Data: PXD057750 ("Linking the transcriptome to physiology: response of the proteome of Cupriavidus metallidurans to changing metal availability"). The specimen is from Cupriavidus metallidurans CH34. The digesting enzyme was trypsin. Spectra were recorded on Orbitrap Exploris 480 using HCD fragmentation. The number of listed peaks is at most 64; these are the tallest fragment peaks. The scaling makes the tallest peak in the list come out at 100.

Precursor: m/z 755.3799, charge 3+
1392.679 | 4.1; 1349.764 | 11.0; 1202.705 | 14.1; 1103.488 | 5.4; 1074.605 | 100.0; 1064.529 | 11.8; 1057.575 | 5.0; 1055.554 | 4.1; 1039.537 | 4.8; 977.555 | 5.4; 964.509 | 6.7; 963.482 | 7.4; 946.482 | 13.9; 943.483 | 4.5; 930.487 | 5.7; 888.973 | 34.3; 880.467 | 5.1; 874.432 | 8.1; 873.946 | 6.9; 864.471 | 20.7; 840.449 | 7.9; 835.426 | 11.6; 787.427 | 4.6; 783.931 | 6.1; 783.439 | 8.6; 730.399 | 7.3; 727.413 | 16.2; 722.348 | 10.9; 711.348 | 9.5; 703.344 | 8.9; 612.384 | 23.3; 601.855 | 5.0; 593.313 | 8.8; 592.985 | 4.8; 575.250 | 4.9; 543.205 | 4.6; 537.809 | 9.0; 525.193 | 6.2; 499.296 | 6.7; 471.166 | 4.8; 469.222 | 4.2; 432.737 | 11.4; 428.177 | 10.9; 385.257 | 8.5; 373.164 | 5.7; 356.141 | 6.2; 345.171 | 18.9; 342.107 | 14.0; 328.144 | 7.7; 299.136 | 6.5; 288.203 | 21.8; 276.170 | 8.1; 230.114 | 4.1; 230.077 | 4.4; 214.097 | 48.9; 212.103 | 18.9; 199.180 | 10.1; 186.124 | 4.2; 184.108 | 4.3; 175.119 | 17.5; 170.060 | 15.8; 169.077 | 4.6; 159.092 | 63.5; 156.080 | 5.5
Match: WWDPNSEFKPLHDLNPLR
Match confidence: high
Runners-up: none
Modified residues: none
Calculated mass: 2263.1174 Da
Matched intensity: 65%
Bond coverage: 16 of 17
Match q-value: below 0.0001
Measured neutral mass: 2263.118 Da
Explained peaks: 1074.605: y9+; 159.092: imm. W; 888.973: y15++; 612.384: y5+; 288.203: y2+; 864.471: y7+; 212.103: internal PN; 345.171: a2+; 175.119: y1+; 727.413: y6+; 1202.705: y10+; 946.482: y16++; 432.737: y7++; 1349.764: y11+; 428.177: internal PNSE; 537.809: y9++; 703.344: internal PNSEFK; 783.439: y13++; 385.257: y3+; 276.170: internal FK; 840.449: y14++; 499.296: y4+; 299.136: internal PNS; 373.164: b2+; 977.555: y8+; 880.467: y15-NH3++; 601.855: y10++; 1057.575: y9-NH3+; 575.250: internal PNSEF; 1039.537: y17++; 592.985: y15+++; 184.108: internal PN-CO